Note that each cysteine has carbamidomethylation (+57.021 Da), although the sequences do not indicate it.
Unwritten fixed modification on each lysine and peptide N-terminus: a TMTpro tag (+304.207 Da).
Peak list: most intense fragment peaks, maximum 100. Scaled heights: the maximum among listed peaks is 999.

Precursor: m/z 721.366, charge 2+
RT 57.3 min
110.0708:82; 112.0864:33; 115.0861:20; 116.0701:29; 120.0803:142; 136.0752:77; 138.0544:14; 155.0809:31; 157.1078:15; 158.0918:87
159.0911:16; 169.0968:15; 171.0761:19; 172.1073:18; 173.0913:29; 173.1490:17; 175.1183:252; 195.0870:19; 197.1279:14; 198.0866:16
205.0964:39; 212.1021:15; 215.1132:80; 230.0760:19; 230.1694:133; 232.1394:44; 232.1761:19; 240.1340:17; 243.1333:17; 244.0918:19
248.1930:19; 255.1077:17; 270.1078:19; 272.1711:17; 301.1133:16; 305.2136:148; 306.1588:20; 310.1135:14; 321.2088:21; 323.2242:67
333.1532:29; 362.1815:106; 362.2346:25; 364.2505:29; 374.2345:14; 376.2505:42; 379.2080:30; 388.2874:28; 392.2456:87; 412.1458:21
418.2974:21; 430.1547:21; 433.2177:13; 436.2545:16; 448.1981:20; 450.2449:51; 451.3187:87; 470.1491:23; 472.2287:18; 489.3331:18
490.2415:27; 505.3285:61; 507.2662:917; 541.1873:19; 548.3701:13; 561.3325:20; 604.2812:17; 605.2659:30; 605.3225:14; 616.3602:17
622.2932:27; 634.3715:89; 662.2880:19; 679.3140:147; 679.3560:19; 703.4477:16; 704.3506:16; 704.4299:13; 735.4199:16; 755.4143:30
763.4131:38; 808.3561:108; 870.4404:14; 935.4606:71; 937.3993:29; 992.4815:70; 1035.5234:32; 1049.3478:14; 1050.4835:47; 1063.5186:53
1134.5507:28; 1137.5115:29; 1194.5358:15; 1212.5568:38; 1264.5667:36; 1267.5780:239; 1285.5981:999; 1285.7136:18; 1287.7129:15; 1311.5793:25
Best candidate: SIEEGDGAFGR
Match confidence: 99%
Modifications: only the fixed ones | Cleavages seen: 10 of 10 | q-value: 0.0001 | Order not shown by the fragments: none
What each peak is: immonium R-17 at 112.0864; immonium F at 120.0803; y1-18 at 157.1078; y1-17 at 158.0918; y1 at 175.1183; int. FG at 205.0964; y2-17 at 215.1132; int. GDG at 230.0760; y2 at 232.1394; int. IE at 243.1333; int. DGA at 244.0918; int. GDGA at 301.1133; tag ion at 305.2136; int. GAFG at 333.1532; y3-17 at 362.1815; a1 at 364.2505; y3 at 379.2080; b1 at 392.2456; y4-17 at 433.2177; y4 at 450.2449; y5-17 at 490.2415; b2 at 505.3285; y5 at 507.2662; y6-18 at 604.2812; y6-17 at 605.2659; b3-18 at 616.3602; y6 at 622.2932; b3 at 634.3715; y7-17 at 662.2880; y7 at 679.3140; a4 at 735.4199; b4 at 763.4131; y8 at 808.3561; b6 at 935.4606; y9 at 937.3993; b7 at 992.4815; a8 at 1035.5234; y10 at 1050.4835; b8 at 1063.5186

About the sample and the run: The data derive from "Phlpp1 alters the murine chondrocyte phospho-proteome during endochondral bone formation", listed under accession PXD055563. The sample comes from Mus musculus. Sample details: material: chondrocytes; extract: total protein (unenriched); fraction: 12. The protein sample was treated with trypsin for digestion. What were the spectra measured on? Orbitrap Fusion Lumos.